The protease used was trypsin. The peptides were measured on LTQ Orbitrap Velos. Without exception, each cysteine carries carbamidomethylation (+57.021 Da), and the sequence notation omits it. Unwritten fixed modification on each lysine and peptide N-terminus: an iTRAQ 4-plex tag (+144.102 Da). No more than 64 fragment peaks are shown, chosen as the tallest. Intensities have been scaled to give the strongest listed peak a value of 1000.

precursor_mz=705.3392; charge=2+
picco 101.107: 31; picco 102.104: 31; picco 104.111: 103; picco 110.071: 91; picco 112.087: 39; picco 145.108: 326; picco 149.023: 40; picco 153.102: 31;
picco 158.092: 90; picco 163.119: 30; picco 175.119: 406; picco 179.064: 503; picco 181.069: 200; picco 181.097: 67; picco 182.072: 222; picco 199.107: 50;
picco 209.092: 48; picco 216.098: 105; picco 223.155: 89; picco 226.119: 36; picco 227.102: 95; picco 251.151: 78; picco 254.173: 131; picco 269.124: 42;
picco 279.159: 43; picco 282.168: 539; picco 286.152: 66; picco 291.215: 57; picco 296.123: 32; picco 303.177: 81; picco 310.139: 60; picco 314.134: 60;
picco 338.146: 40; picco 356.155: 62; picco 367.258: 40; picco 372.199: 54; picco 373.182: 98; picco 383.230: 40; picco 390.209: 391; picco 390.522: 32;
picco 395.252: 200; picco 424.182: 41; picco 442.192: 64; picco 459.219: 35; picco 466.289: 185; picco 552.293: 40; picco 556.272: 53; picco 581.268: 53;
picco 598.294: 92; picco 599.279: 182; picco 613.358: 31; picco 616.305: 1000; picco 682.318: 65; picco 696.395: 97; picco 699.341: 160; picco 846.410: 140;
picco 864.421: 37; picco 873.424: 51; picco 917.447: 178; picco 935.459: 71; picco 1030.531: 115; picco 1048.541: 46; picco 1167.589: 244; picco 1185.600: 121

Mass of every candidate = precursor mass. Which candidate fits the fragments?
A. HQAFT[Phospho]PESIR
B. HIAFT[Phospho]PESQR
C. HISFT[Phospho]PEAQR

Selected: B, HIAFT[Phospho]PESQR. Matched b and y ions by option: 2 for A, 8 for B and 4 for C.

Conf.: 99%
Marked peaks:
ion	m/z
y5	616.305
b1	282.168
y1	175.119
y3	390.209
cleaved tag	145.108
b2	395.252
b3	466.289
y5-NH3	599.279
y8-H3PO4	917.447
y6-H3PO4	699.341
y7-H3PO4	846.410
a1	254.173
y9-H3PO4	1030.531
int SQ	216.098
y3-NH3	373.182
b5-H3PO4	696.395
int PE	227.102
y5-H2O	598.294
Imm-H	110.071
y1-NH3	158.092
y2	303.177
y2-NH3	286.152
int PESQ	442.192
int PES	314.134
y3-H2O	372.199
int PE-CO	199.107
int PE-H2O	209.092
a2	367.258
Imm-R-NH3	112.087
int PES-H2O	296.123
b4	613.358